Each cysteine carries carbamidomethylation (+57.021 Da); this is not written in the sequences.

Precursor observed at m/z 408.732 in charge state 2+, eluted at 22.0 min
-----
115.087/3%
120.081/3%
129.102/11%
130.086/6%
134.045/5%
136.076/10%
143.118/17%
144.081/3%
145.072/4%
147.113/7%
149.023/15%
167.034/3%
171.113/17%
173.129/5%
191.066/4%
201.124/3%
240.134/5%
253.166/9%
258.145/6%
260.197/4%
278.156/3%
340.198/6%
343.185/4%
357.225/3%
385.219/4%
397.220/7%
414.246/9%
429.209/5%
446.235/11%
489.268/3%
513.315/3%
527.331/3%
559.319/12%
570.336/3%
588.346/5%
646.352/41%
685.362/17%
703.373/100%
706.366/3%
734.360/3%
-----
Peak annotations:
134.045 y_1
191.066 y_2
446.235 y_4
559.319 y_5
646.352 y_6
703.373 y_7
171.113 b_2
258.145 b_3
527.331 b_5
429.209 y_4-NH3
685.362 y_7-H2O
343.185 y_7-H2O^2
240.134 b_3-H2O
143.118 a_2
173.129 internal-SL-CO
201.124 internal-SL
357.225 internal-SLR
414.246 internal-GSLR
Ranked matches:
#1 LGSLRVGD - 0.99
Mods: none; Share of listed intensity explained: 70%; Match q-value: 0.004; Protein match: Mitochondrial amidoxime reducing component 2 (Mtarc2, Q922Q1); Protein positions: 324-331; Organism: Mus musculus; Measured neutral mass: 815.449 Da

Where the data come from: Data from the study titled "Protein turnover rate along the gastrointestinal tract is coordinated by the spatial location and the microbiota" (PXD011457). Species of origin: Mus musculus. Conditions of this sample: fraction: SAX fraction pH 3. Protein digestion was performed with trypsin. Fragmentation used: HCD.